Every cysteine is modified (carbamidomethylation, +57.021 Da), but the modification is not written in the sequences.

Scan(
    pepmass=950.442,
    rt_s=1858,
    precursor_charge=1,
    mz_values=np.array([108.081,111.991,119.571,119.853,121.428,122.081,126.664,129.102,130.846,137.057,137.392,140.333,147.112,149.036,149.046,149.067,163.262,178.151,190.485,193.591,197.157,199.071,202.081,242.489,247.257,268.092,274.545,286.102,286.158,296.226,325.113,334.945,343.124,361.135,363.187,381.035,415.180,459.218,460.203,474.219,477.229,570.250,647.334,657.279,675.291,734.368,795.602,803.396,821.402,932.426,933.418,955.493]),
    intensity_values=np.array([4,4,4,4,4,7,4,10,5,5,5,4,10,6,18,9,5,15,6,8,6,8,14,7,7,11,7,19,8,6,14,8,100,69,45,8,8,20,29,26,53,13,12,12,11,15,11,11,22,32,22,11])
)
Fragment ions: {"147.112": "y1", "363.187": "y3", "477.229": "y4", "647.334": "y6", "734.368": "y7", "821.402": "y8", "361.135": "b4", "474.219": "b5", "675.291": "b7", "129.102": "y1-H2O", "459.218": "y4-H2O", "460.203": "y4-NH3", "343.124": "b4-H2O", "570.250": "b6-H2O", "657.279": "b7-H2O", "932.426": "parent-H2O", "933.418": "parent-NH3", "202.081": "int. NS"}
Proposed sequence: (+42.01)-SSSGLNSEK
Certainty: confident, 99%
Chemical formula: C37H63N11O18 | Monoisotopic mass: 949.4353 Da | Share of listed intensity explained: 66% | Backbone bonds with an ion: 8 of 8 | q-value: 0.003 | Protein: Bleomycin hydrolase (BLMH, Q13867) | Residues: 2-10 | Organism: Homo sapiens | Neutral mass: 949.435 Da

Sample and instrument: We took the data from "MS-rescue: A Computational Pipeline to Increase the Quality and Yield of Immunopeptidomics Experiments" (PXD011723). The sample was obtained from Homo sapiens. Experimental condition: strain: Jurkat; material: cells; health: T-cell acute lymphoblastic leukemia; treatment: lysis with Triton X-100; dose: 0.113% (w/v); detergent concentration: high relative to critical micelle concentration; extract: HLA class I immunoprecipitation (W6/32); fraction: pooled even fractions. Data were acquired on peptides that had not been treated with a protease. The spectra were recorded on Orbitrap Fusion Lumos.